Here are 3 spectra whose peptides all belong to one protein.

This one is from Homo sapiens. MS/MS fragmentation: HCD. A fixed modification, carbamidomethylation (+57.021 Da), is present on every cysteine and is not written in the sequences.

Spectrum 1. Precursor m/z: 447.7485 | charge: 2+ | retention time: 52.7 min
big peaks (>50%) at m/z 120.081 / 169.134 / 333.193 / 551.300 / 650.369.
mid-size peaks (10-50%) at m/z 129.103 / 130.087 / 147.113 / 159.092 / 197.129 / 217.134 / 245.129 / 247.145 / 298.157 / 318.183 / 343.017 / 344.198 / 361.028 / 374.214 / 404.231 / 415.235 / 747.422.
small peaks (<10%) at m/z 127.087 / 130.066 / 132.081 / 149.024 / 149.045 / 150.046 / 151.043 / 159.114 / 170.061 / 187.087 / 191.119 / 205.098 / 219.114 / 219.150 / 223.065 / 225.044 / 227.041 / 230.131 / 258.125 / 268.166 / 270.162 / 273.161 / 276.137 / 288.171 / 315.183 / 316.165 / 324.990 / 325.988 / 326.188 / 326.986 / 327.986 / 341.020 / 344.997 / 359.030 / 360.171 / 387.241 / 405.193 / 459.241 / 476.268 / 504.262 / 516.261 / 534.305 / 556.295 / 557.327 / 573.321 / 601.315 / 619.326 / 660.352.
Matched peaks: Imm-F at 120.081, y1-H2O at 129.103, y1-NH3 at 130.087, y1 at 147.113, Imm-W at 159.092, PV-CO internal at 169.134, FA-CO internal at 191.119, PV internal at 197.129, a2 at 217.134, FA internal at 219.114, VF-CO internal at 219.150, AW-CO internal at 230.131, b2 at 245.129, VF internal at 247.145, AW internal at 258.125, y2-H2O at 315.183, y2-NH3 at 316.165, VFA internal at 318.183, b3-H2O at 326.188, y2 at 333.193, b3 at 344.198, y6++ at 374.214, y3 at 404.231, FAW internal at 405.193, PVFA internal at 415.235, VFAW internal at 504.262, y4 at 551.300, PVFAW internal at 601.315, y5 at 650.369, y6 at 747.422
First choice: FPVFAWK
How sure: secure, 99%

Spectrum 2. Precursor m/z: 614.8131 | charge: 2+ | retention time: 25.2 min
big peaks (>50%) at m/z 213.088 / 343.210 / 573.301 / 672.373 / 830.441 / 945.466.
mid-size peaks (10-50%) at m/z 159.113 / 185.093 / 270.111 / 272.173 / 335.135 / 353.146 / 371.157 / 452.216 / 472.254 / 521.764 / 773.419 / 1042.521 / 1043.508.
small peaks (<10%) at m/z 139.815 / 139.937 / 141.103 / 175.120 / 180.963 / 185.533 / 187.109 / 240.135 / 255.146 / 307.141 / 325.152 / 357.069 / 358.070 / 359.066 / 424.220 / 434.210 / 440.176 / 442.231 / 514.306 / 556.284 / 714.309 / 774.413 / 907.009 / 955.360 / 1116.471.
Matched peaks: a2 at 159.113, y1 at 175.120, SP internal at 185.093, b2 at 187.109, PD internal at 213.088, y2-NH3 at 255.146, PDG internal at 270.111, y2 at 272.173, y3 at 343.210, PDGT internal at 371.157, y4 at 472.254, y10++ at 521.764, y5 at 573.301, y6 at 672.373, y7 at 773.419, y8 at 830.441, y9 at 945.466, y10 at 1042.521
First choice: VSPDGTVTEAPR
How sure: secure, 99%

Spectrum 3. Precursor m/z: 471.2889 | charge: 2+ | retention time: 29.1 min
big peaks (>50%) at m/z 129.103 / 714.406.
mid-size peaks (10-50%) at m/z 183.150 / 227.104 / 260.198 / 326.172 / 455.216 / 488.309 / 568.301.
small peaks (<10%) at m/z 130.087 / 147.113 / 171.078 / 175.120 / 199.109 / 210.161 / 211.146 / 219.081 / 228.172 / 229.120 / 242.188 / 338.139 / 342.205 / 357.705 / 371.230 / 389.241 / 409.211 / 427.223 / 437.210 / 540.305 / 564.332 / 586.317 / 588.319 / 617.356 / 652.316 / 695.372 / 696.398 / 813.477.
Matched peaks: y1-H2O at 129.103, y1-NH3 at 130.087, y1 at 147.113, PE-CO internal at 199.109, b2-H2O at 210.161, b2-NH3 at 211.146, PE internal at 227.104, b2 at 228.172, EV internal at 229.120, y2-H2O at 242.188, y2 at 260.198, VPE internal at 326.172, VEL internal at 342.205, y6++ at 357.705, y3-H2O at 371.230, y3 at 389.241, PEVE internal at 455.216, y4 at 488.309, PEVEL internal at 568.301, y5 at 617.356, y6-H2O at 696.398, y6 at 714.406, y7 at 813.477
First choice: KVPEVELK
How sure: secure, 99%

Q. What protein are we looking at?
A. Adenosylhomocysteinase 3 (AHCYL2, Q96HN2).

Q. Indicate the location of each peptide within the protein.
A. KVPEVELK (13-20), VSPDGTVTEAPR (106-117), FPVFAWK (276-282).

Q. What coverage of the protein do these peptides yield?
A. 4% of the sequence (27 out of 611 residues).